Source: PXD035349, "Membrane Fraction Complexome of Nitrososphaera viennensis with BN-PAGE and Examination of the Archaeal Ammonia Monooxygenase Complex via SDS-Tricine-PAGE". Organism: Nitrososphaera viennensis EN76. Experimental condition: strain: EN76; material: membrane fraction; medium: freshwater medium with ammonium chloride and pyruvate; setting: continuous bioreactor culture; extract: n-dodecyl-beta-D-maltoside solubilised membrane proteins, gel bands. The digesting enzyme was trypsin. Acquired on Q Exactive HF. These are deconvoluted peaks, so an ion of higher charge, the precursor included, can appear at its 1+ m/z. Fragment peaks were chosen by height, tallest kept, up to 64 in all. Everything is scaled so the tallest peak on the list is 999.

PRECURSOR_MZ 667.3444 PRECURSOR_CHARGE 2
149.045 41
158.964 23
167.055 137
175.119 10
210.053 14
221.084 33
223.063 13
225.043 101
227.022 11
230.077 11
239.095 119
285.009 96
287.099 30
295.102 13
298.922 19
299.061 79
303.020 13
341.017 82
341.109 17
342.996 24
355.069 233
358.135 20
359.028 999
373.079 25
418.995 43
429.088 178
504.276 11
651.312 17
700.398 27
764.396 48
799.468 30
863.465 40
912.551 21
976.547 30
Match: DNGALVLM(ox)SLER - 90%
Formula: C55H96N16O20S | Calculated mass: 1332.6708 Da | Precursor error: +2.6 ppm | Matched intensity: 12% | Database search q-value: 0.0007 | Species: Nitrososphaera viennensis | Order not shown by the fragments: D1-N2, S9-E11
Peak identities:
y1: 175.119
b2: 230.077
b3: 287.099
b4-NH3: 341.109
b4: 358.135
y4: 504.276
y5: 651.312
y6-CH4SO: 700.398
y6: 764.396
y7-CH4SO: 799.468
y7: 863.465
y8-CH4SO: 912.551
y8: 976.547